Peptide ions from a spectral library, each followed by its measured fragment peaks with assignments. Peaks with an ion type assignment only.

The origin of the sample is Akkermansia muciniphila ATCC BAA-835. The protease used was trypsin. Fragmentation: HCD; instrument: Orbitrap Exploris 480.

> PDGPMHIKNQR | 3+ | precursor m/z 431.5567
-----
175.119 ... 100% "y1"
540.790 ... 95% "y9²⁺"
598.304 ... 94% "y10²⁺"
545.314 ... 67% "y4"
110.071 ... 65% "immonium H"
658.400 ... 57% "y5"
158.092 ... 53% "y1-NH3"
104.053 ... 35% "immonium M"
185.092 ... 31% "a2"
398.234 ... 31% "y6²⁺"
795.465 ... 29% "y6"
417.218 ... 24% "y3"
-----
Conf.: 99%